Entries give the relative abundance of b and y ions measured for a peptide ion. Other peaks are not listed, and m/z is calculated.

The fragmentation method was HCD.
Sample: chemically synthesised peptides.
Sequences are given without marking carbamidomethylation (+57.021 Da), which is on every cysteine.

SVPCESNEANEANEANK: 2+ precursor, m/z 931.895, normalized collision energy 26
261.156|2 "y2"
332.193|2 "y3"
575.278|2 "y5"
646.315|2 "y6"
775.358|1 "y7"
790.318|1 "y14^2"
838.844|100 "y15^2"
889.401|3 "y8"
960.438|4 "y9"
1089.481|1 "y10"
1203.524|1 "y11"
1290.556|3 "y12"
1419.598|2 "y13"
1676.682|2 "y15"

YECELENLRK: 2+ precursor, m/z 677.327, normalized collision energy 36
147.113|20 "y1"
293.113|58 "b2"
416.298|15 "y3"
453.144|19 "b3"
530.341|25 "y4"
531.274|22 "y8^2"
659.383|61 "y5"
772.468|73 "y6"
901.510|61 "y7"
1061.541|100 "y8"
1190.583|23 "y9"

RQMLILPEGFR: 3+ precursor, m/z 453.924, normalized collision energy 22
265.149|5 "b4^2"
303.156|67 "y5^2"
321.691|6 "b5^2"
322.187|2 "y2"
359.698|9 "y6^2"
378.233|2 "b6^2"
379.209|7 "y3"
416.207|5 "b3"
508.251|7 "y4"
529.292|23 "b4"
605.304|100 "y5"
642.376|82 "b5"
718.388|8 "y6"
755.460|29 "b6"
831.472|2 "y7"

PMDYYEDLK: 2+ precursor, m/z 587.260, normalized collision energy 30
147.113|34 "y1"
229.101|31 "b2"
260.197|73 "y2"
344.127|47 "b3"
375.224|19 "y3"
504.266|14 "y4"
507.191|14 "b4"
667.330|23 "y5"
670.254|8 "b5"
799.297|8 "b6"
830.393|29 "y6"
914.324|24 "b7"
945.420|100 "y7"
1076.460|67 "y8"